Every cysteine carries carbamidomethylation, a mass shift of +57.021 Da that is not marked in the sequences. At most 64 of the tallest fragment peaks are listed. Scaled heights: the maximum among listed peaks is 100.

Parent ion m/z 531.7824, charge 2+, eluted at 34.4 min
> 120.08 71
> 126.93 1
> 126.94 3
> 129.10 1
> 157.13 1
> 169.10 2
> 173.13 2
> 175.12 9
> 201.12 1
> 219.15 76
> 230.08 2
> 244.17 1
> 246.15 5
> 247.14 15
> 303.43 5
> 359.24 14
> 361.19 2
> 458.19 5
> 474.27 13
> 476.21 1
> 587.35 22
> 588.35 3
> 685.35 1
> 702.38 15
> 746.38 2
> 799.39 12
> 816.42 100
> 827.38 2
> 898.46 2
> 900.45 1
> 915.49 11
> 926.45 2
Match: FVNDLDIAR (99%)
Formula: C47H75N13O15; Monoisotopic mass: 1061.5506 Da; Error: -0.3 ppm; Backbone bonds with an ion: 8 of 8; Protein: Adipocyte plasma membrane-associated protein (APMAP, A0A2B4RKT6); Protein positions: 535-543; Protein's organism: Stylophora pistillata; Neutral mass: 1061.550 Da; Stretches of unproven order: none
Annotated peaks:
> 120.08 71 = imm. F
> 126.93 1 = ?
> 126.94 3 = ?
> 129.10 1 = ?
> 157.13 1 = ?
> 169.10 2 = ?
> 173.13 2 = ?
> 175.12 9 = y1
> 201.12 1 = ?
> 219.15 76 = a2
> 230.08 2 = internal ND
> 244.17 1 = ?
> 246.15 5 = y2
> 247.14 15 = b2
> 303.43 5 = ?
> 359.24 14 = y3
> 361.19 2 = b3
> 458.19 5 = internal NDLD
> 474.27 13 = y4
> 476.21 1 = b4
> 587.35 22 = y5
> 588.35 3 = ?
> 685.35 1 = y6-NH3
> 702.38 15 = y6
> 746.38 2 = ?
> 799.39 12 = b7-H2O
> 816.42 100 = y7
> 827.38 2 = ?
> 898.46 2 = y8-NH3
> 900.45 1 = ?
> 915.49 11 = y8
> 926.45 2 = ?

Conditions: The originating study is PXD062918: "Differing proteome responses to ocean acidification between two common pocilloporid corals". This one is from Stylophora pistillata. The study asks how two pocilloporid corals, Stylophora pistillata and Pocillopora damicornis, adjust their proteomes to ocean acidification. Colonies were kept for about two months in seawater at control (~480 ppm), moderate (~940 ppm) or high (~2800 ppm) pCO2, and whole-body tissue was analysed by label-free quantitative proteomics with three or more replicates per species and treatment. Conditions of this sample: material: whole body tissue; treatment: seawater pCO2 ~940 ppm; time: 62 days; medium: seawater at 28 C; method: Q Exactive HF, label-free. Peptides were produced with trypsin as the protease. Fragmented by HCD.